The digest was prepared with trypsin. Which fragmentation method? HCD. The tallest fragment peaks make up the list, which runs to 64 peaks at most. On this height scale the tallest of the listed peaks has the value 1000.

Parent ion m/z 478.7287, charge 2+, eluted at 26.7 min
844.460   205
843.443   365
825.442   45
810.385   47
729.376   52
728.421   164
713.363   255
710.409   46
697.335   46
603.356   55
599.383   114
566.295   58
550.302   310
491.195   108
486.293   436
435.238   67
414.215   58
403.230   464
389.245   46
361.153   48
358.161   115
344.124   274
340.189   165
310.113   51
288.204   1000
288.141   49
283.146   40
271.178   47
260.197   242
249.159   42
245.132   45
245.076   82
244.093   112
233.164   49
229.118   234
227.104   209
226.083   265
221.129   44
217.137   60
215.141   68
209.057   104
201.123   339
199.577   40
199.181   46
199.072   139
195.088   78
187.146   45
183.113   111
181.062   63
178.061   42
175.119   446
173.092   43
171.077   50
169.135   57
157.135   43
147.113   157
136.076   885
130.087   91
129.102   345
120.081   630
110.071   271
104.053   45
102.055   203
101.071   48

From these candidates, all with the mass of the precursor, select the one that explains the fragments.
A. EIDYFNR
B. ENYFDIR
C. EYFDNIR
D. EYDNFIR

It is B, ENYFDIR. Matched b and y ions by option: 2 for A, 6 for B, 2 for C and 2 for D.

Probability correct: 98%
Matched peaks: 102.055 [a1] | 120.081 [immonium F] | 136.076 [immonium Y] | 175.119 [y1] | 226.083 [b2-H2O] | 244.093 [b2] | 271.178 [y2-NH3] | 288.204 [y2] | 403.230 [y3] | 550.302 [y4] | 713.363 [y5] | 810.385 [y6-NH3]
Apparently also in the isolation window: IDELPEIK (2+, m/z 478.77): 147.113 [y1] | 229.118 [b2] | 260.197 [y2] | 358.161 [b3] | 486.293 [y4] | 728.421 [y6] | 843.443 [y7]